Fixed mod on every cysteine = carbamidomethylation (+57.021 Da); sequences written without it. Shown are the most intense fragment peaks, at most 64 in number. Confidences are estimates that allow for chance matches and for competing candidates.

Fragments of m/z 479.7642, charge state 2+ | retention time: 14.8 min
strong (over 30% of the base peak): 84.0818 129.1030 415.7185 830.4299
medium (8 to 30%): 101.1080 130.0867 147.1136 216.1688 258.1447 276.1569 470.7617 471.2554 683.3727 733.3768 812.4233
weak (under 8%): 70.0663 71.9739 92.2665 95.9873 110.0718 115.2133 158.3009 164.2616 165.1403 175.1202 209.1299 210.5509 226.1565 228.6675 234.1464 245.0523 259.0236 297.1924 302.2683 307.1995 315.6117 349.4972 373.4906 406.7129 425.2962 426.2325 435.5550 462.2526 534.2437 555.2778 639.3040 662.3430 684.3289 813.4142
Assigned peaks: 147.1136: y1 | 276.1569: y2 | 534.2437: y4 | 662.3430: y5 | 733.3768: y6 | 830.4299: y7 | 415.7185: y7++ | 226.1565: b2 | 297.1924: b3 | 683.3727: b6 | 812.4233: b7 | 406.7129: b7++ | 129.1030: y1-H2O | 130.0867: y1-NH3 | 258.1447: y2-H2O | 209.1299: b2-NH3 | 101.1080: a1 | 470.7617: precursor-H2O++ | 471.2554: precursor-NH3++ | 555.2778: int. PAKEE | 70.0663: immonium P | 84.0818: immonium K-NH3
Possible peptides: {"KPAKEEEK": "99%"}
Chemical formula: C41H71N11O15 | Error: +0.8 ppm | Bonds covered: 6 of 7 | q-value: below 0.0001 | Protein: NAD(P)-binding domain-containing protein (Esi_0120_0054, D7FIH3) | Residues: 232-239 | Taxon: Ectocarpus siliculosus | Observed mass: 957.514 Da

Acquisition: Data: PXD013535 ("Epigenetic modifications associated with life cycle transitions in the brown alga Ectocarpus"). The sample analysed here came from Ectocarpus siliculosus. The study surveys histone post-translational modifications in the brown alga Ectocarpus by mass spectrometry of gel-purified histones. It combines this census with ChIP-seq and RNA-seq of sporophyte and gametophyte generations to relate histone marks to generation-biased gene expression. The deposited runs are identification runs. Sample details: strain: Ec32; material: histones from isolated nuclei; extract: acid-extracted histones, SDS-PAGE gel band, protease digest. The digestion used trypsin. Spectra were recorded on Q Exactive HF-X using HCD fragmentation.